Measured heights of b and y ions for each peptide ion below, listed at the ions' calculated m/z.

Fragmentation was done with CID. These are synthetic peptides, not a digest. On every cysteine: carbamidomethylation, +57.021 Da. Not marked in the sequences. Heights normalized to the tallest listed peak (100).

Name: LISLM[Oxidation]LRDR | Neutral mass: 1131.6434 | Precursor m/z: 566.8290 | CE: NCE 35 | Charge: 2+
175.119|38 [y1] / 290.146|6 [y2] / 422.260|12 [b7²⁺] / 453.745|12 [y7²⁺] / 559.331|12 [y4]
843.512|6 [b7] / 958.539|100 [b8]

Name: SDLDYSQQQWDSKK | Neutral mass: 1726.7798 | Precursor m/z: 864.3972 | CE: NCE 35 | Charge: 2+
275.208|1 [y2] / 316.150|2 [b3] / 362.240|16 [y3] / 431.177|12 [b4] / 460.235|1 [y7²⁺]
477.267|16 [y4] / 524.265|2 [y8²⁺] / 567.781|7 [y9²⁺] / 594.241|9 [b5] / 649.312|67 [y10²⁺]
663.346|30 [y5] / 681.273|5 [b6] / 706.826|24 [y11²⁺] / 763.368|100 [y12²⁺] / 791.405|24 [y6]
809.331|6 [b7] / 820.881|7 [y13²⁺] / 919.463|21 [y7] / 937.390|9 [b8] / 1047.522|20 [y8]
1065.448|9 [b9] / 1134.554|61 [y9] / 1251.528|7 [b10] / 1297.617|20 [y10] / 1366.555|10 [b11]
1412.644|8 [y11] / 1453.587|2 [b12] / 1581.682|4 [b13]

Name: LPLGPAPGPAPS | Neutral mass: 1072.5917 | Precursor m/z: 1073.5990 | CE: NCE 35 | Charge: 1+
371.193|2 [y4] / 428.214|1 [y5] / 525.267|100 [y6] / 549.340|18 [b6] / 596.304|5 [y7]
646.392|3 [b7] / 693.357|11 [y8] / 703.414|12 [b8] / 750.378|20 [y9] / 800.466|11 [b9]
863.462|17 [y10] / 871.504|4 [b10] / 960.515|13 [y11]

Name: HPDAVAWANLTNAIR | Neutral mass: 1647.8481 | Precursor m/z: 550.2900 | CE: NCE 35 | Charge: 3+
175.119|9 [y1] / 235.119|3 [b2] / 288.203|17 [y2] / 344.211|3 [y6²⁺] / 359.240|8 [y3]
389.188|25 [b7²⁺] / 401.233|14 [y7²⁺] / 424.706|52 [b8²⁺] / 436.751|9 [y8²⁺] / 473.283|33 [y4]
481.728|22 [b9²⁺] / 520.251|8 [b5] / 529.791|9 [y9²⁺] / 538.270|77 [b10²⁺] / 565.309|2 [y10²⁺]
574.331|100 [y5] / 588.793|30 [b11²⁺] / 591.289|20 [b6] / 645.815|5 [b12²⁺] / 681.333|42 [b13²⁺]
687.415|12 [y6] / 737.875|52 [b14²⁺] / 777.368|22 [b7] / 801.458|25 [y7] / 848.405|16 [b8]
872.495|8 [y8] / 962.448|17 [b9]

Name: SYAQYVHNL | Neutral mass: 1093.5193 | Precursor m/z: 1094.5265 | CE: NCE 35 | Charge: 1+
383.204|45 [y3] / 450.198|3 [b4] / 482.272|16 [y4] / 613.262|11 [b5] / 645.336|14 [y5]
712.330|20 [b6] / 773.394|7 [y6] / 844.431|19 [y7] / 849.389|96 [b7] / 963.432|100 [b8]

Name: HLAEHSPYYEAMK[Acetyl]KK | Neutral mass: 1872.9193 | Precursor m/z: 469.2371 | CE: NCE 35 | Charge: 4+
147.113|3 [y1] / 223.160|8 [y3²⁺] / 226.119|1 [b4²⁺] / 251.150|17 [b2] / 258.129|1 [b7³⁺]
275.208|3 [y2] / 288.681|7 [y4²⁺] / 294.648|33 [b5²⁺] / 322.187|3 [b3] / 324.199|97 [y5²⁺]
338.164|48 [b6²⁺] / 368.192|3 [y8³⁺] / 386.690|2 [b7²⁺] / 388.720|3 [y6²⁺] / 400.542|24 [y9³⁺]
409.852|3 [b10³⁺] / 429.553|26 [y10³⁺] / 433.532|4 [b11³⁺] / 445.313|21 [y3] / 451.230|36 [b4]
475.239|2 [y11³⁺] / 477.212|2 [b12³⁺] / 533.914|2 [b13³⁺] / 541.933|12 [y13³⁺] / 549.754|6 [b9²⁺]
551.784|6 [y8²⁺] / 576.354|42 [y4] / 579.627|20 [y14³⁺] / 588.289|13 [b5] / 600.310|100 [y9²⁺]
614.275|25 [b10²⁺] / 643.826|45 [y10²⁺] / 647.391|18 [y5] / 649.794|6 [b11²⁺] / 675.321|7 [b6]
712.356|2 [y11²⁺] / 715.314|4 [b12²⁺] / 772.374|1 [b7] / 776.433|4 [y6] / 939.497|1 [y7]

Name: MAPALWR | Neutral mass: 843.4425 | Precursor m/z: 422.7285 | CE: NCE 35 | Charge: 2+
175.119|5 [y1] / 203.085|9 [b2] / 321.690|100 [y5²⁺] / 357.208|1 [y6²⁺] / 361.198|1 [y2]
474.282|1 [y3] / 484.259|1 [b5] / 642.372|27 [y5] / 713.409|2 [y6]

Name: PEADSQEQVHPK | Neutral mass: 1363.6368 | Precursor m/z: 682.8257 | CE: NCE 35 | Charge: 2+
227.103|18 [b2] / 244.166|38 [y2] / 298.140|13 [b3] / 381.224|31 [y3] / 413.167|38 [b4]
476.746|8 [y8²⁺] / 480.293|12 [y4] / 500.199|4 [b5] / 534.259|2 [y9²⁺] / 561.247|18 [b10²⁺]
569.778|32 [y10²⁺] / 608.352|22 [y5] / 609.773|11 [b11²⁺] / 628.257|8 [b6] / 634.299|19 [y11²⁺]
737.394|29 [y6] / 757.300|11 [b7] / 865.453|16 [y7] / 885.358|8 [b8] / 952.485|51 [y8]
984.427|29 [b9] / 1067.512|25 [y9] / 1121.486|100 [b10] / 1138.549|43 [y10] / 1267.591|5 [y11]

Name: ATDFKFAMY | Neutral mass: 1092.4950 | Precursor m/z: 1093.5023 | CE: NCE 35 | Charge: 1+
435.187|6 [b4] / 563.282|7 [b5] / 659.322|6 [y5] / 710.351|27 [b6] / 781.388|40 [b7]
806.391|16 [y6] / 912.428|100 [b8] / 921.417|3 [y7]